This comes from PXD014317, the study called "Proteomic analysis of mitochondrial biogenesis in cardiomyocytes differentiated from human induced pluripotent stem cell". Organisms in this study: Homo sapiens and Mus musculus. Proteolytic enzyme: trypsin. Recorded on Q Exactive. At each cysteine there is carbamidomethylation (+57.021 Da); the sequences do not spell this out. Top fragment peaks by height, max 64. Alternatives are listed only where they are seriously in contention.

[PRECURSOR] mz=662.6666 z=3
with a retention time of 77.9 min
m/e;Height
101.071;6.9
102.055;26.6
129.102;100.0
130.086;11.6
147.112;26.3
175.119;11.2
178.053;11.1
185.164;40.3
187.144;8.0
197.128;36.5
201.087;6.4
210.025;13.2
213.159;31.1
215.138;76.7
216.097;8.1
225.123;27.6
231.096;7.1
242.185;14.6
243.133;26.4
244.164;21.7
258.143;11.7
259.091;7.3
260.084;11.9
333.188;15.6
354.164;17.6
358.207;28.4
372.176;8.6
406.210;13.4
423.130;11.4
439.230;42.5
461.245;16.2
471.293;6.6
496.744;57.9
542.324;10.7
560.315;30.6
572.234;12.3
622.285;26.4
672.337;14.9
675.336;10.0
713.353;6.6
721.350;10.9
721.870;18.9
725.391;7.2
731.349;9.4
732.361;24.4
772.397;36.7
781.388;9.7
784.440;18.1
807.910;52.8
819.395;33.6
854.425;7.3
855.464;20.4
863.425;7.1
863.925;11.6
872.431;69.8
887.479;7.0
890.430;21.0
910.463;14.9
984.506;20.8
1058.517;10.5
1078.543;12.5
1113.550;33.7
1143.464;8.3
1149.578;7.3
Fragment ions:
y_1+	175.119
y_3+	333.188
y_4+	461.245
y_5+	560.315
y_6+	675.336
y_7+	732.361
y_8+	819.395
y_9+	890.430
y_11+	1058.517
y_13++	672.337
y_14++	721.870
y_15++	772.397
y_16++	807.910
y_17++	872.431
b_2+	243.133
b_3+	372.176
y_14-NH3++	713.353
y_17-H2O++	863.425
y_17-NH3++	863.925
b_2-H2O+	225.123
b_3-H2O+	354.164
b_8-H2O+	910.463
b_10-H2O+	1078.543
b_11-H2O+	1149.578
a_1+	102.055
a_2+	215.138
int(EA)	201.087
int(ASG)	216.097
Q immonium	101.071
Interpretation: ELEATVREPAASGDVQGTR
Probability: 99%
Mods: none
Monoisotopic mass: 1984.9814 Da
Mass error: -1.7 ppm
Protein match: Xin actin-binding repeat-containing protein 1 (XIRP1, Q702N8)
Protein positions: 174-192
Taxon: Homo sapiens
Observed mass: 1984.978 Da
Residues the ladder does not order: E1-L2, R7-E8, P9-A10, G17-T18